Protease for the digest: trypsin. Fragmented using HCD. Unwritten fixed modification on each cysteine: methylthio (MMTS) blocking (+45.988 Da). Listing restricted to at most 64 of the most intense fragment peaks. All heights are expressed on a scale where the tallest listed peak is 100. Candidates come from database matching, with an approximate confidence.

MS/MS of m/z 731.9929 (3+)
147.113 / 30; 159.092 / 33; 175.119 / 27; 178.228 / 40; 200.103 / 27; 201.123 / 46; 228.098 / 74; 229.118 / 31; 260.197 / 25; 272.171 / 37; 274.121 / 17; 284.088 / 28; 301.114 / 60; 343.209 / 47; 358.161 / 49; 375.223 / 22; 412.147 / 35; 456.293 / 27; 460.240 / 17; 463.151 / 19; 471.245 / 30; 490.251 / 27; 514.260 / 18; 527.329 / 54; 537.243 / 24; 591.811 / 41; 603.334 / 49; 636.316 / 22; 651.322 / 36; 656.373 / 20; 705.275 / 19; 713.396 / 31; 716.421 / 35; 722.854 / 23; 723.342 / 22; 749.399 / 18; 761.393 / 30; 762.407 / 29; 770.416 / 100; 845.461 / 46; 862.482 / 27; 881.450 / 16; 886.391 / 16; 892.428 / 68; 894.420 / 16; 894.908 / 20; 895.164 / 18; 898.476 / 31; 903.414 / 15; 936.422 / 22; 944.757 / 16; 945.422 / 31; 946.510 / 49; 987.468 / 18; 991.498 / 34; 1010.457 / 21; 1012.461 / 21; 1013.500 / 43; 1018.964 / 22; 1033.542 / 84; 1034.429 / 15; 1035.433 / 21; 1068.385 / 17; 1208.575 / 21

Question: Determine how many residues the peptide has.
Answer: 20 residues.

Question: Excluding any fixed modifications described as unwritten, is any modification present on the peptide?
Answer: The answer is yes: oxidation on M8.

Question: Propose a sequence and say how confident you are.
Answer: MDTDLETM[+15.9949]DLDQGGEALAPR [98%]

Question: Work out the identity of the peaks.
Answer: y1 175.119, y2 272.171, internal DQG 301.114, y3 343.209, internal DLE 358.161, y4 456.293, b4 463.151, y5 527.329, y6 656.373, b6 705.275, y7 713.396, y8 770.416, y9-17 881.450, y9 898.476, y10 1013.500, b9 1068.385

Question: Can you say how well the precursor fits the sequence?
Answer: A theoretical m/z of 731.9928 puts the error at +0.1 ppm.